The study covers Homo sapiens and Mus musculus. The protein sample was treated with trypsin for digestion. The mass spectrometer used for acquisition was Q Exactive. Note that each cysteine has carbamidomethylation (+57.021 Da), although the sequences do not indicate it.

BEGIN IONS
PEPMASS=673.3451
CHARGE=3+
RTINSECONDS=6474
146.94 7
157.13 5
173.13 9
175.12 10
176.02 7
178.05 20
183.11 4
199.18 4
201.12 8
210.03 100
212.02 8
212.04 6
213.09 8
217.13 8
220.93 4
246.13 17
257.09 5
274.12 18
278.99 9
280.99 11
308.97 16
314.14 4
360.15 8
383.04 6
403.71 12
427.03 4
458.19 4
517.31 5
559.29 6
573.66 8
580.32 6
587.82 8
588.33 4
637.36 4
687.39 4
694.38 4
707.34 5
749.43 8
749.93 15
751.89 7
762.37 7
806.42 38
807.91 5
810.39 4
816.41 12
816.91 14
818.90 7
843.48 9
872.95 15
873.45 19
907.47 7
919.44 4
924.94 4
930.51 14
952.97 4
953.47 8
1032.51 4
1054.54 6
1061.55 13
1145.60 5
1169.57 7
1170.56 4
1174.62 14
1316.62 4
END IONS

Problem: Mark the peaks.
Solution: {"y1 +R": 175.12, "y5": 559.29, "y6 +K": 687.39, "y8 +GV": 843.48, "y9 +S": 930.51, "y10 +M": 1061.55, "y11 +L": 1174.62, "y11++": 587.82, "y12++ +V": 637.36, "y13++ +N": 694.38, "y14++ +D": 751.89, "y15++ +E": 816.41, "y16++ +L": 872.95, "y17++ +C": 952.97, "b2 +IC": 274.12, "a2": 246.13, "EDNV internal": 458.19, "y15++ 13C": 816.91, "y16++ 13C": 873.45, "y17++ 13C": 953.47}

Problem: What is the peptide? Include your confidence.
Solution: ICLEDNVLMSGVKNNVGR
ID confidence: very high, 99%

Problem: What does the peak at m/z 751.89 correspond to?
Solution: The peak at m/z 751.89 comes from y14++, that is, the last 14 residues (DNVLMSGVKNNVGR), charge 2+.

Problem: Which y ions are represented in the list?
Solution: y1, y5, y6, y8, y9, y10, y11, y12, y13, y14, y15, y16 and y17.